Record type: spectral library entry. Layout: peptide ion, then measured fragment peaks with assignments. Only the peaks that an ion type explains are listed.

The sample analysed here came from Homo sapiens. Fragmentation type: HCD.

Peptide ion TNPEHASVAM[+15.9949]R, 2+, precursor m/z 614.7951
110.07 12 <immonium H>
175.12 6 <y1>
199.11 6 <PE-CO internal>
216.10 28 <b2>
227.10 13 <PE internal>
362.20 13 <y7-CH4SO++>
364.16 7 <PEH internal>
393.19 3 <y3>
394.20 30 <y7++>
425.17 5 <b4-NH3>
435.20 5 <PEHA internal>
475.25 41 <y9-CH4SO++>
498.25 7 <y9-H2O++>
507.25 100 <y9++>
515.30 10 <y5-CH4SO>
564.27 6 <y10++>
582.79 28 <precursor-CH4SO++>
586.33 22 <y6-CH4SO>
605.79 7 <precursor-H2O++>
606.28 8 <precursor-NH3++>
650.33 28 <y6>
723.40 21 <y7-CH4SO>
787.39 25 <y7>
852.44 6 <y8-CH4SO>
916.44 7 <y8>
949.49 21 <y9-CH4SO>
1013.49 26 <y9>
Assignment confidence: 0.99

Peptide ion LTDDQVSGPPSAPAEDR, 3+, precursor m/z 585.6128
127.09 6 <GP-CO internal>
155.08 5 <GP internal>
175.12 18 <y1>
187.14 11 <a2>
215.14 10 <b2>
244.09 6 <DQ internal>
290.15 13 <y2>
294.14 42 <y5++>
332.11 4 <TDD internal>
359.12 9 <DDQ internal>
419.19 6 <y3>
421.71 12 <y8++>
445.20 7 <b4>
460.17 5 <TDDQ internal>
461.22 7 <y9-H2O++>
470.23 40 <y9++>
490.23 14 <y4>
555.25 5 <b5-H2O>
570.25 6 <y5-NH3>
573.25 13 <b5>
587.28 100 <y5>
658.32 19 <y6>
672.32 9 <b6>
741.34 5 <b7-H2O>
745.35 28 <y7>
798.37 14 <b8-H2O>
816.38 21 <b8>
824.39 12 <y8-H2O>
842.40 90 <y8>
939.46 6 <y9>
996.48 7 <y10>
1083.51 8 <y11>
Assignment confidence: 0.99

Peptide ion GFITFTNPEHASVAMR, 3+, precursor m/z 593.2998
120.08 85 <immonium F>
175.12 17 <y1>
177.10 100 <a2>
205.10 28 <b2>
499.25 68 <y9++>
499.76 70 <y9++ isotope>
563.30 17 <y5>
606.80 38 <y11++>
634.34 34 <y6>
680.34 29 <y12++>
730.85 78 <y13++>
771.40 32 <y7>
997.50 80 <y9>
Assignment confidence: 0.99